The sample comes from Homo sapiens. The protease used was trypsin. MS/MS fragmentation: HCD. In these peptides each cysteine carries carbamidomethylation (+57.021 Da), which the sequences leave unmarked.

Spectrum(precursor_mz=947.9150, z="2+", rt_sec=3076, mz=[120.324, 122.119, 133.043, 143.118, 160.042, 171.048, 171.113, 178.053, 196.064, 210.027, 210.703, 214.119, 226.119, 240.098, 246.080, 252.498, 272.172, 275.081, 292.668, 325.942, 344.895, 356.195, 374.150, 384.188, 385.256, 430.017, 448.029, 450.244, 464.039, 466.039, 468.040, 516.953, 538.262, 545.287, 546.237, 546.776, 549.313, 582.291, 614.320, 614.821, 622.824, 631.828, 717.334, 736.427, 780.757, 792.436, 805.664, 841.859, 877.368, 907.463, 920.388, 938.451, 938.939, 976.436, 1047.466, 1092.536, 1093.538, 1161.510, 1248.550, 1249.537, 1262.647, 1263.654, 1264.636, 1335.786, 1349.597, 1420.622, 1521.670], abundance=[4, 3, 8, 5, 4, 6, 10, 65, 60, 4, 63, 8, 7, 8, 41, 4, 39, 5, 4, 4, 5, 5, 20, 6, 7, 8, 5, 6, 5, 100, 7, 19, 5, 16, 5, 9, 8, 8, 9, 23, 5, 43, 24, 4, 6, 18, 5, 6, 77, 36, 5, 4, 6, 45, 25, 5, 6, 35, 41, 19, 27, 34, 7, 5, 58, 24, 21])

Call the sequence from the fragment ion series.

The uncharged mass of the precursor at m/z 947.9150 (2+) is 1893.815 Da.

y series, read from the C-terminus, beginning at water plus a proton (19.018):
y2 272.172: +253.154 = possibly P + R (order not shown)
y3 385.256: +113.084 = L/I
y4 545.287: +160.031 = C(+57.02)
y6 717.334: +172.047 = possibly D + G (order not shown)
y7 877.368: +160.034 = C(+57.02)
y8 976.436: +99.068 = V
y9 1047.466: +71.030 = A
y10 1161.510: +114.044 = N
y11 1248.550: +87.040 = S
y12 1349.597: +101.047 = T
y13 1420.622: +71.025 = A
y14 1521.670: +101.048 = T
The last y ion falls 373.15 short of MH+, which corresponds to a gap, not read here

We read the b series from the N-terminus, starting from a proton (1.007):
b2 214.119: +213.112 = possibly G + R, or N + V (order not shown)
b3 374.150: +160.031 = C(+57.02)
b5 546.237: +172.087 = possibly A + T (order not shown)

These steps get as far as [gap 213.112]CTATSNAVC[gap 172.047]CL[gap 253.154], leaving the gaps open. I and L are not distinguished.

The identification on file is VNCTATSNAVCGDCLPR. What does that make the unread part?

Gap 213.112 -> VN (213.111)
Gap 172.047 -> GD (172.048)
Gap 253.154 -> PR (253.154)
The whole peptide comes to 1893.813 Da, against 1893.815 measured.

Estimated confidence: 0.99
Fragment assignments: 877.368 (y7) | 1349.597 (y12) | 976.436 (y8) | 1248.550 (y11) | 272.172 (y2) | 1161.510 (y10) | 1047.466 (y9) | 717.334 (y6) | 1420.622 (y13) | 1521.670 (y14) | 374.150 (b3) | 545.287 (y4) | 214.119 (b2) | 133.043 (immonium C(cam)) | 385.256 (y3) | 546.237 (b5)